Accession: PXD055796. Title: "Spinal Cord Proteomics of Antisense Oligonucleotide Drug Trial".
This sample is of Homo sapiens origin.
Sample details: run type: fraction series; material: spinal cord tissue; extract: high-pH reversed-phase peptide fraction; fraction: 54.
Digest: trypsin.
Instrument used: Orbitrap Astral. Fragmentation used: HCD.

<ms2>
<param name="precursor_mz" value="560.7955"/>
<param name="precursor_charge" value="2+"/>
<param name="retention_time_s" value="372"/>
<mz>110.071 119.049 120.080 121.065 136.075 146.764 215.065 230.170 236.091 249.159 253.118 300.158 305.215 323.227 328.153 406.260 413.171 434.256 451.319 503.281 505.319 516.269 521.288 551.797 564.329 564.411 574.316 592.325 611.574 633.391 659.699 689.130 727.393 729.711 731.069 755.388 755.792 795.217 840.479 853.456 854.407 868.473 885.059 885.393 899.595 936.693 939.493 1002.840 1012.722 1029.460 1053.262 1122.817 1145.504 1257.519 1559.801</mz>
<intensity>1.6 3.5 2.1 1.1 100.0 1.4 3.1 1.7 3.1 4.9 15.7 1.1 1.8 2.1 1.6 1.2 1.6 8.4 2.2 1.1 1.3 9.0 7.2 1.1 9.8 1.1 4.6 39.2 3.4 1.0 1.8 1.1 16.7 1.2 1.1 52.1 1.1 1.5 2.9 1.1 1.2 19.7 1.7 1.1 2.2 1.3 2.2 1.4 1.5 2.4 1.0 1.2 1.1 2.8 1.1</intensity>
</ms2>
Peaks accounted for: y2 (253.118), b1 (434.256), b2 (521.288), b3 (592.325), b4 (755.388), b5 (868.473), b2-H2O (503.281), b3-H2O (574.316), a1 (406.260), a3 (564.329), a4 (727.393), a5 (840.479), imm Y (136.075), whole tag (305.215)
Plausible peptides:
1. (+304.21)-ESAYLYA [strong, 95%]
Mods: a TMTpro tag on the N-terminus
Calculated monoisotopic mass: 1119.5773 Da
Mass error: -0.7 ppm
Backbone bonds with an ion: 5 of 6
Source protein: Mimecan (OGN, P20774)
Protein positions: 120-126
Organism: Homo sapiens
Observed mass: 1119.576 Da
Termini: one end was not made by the enzyme
Residues whose order the peaks leave open: Y6-A7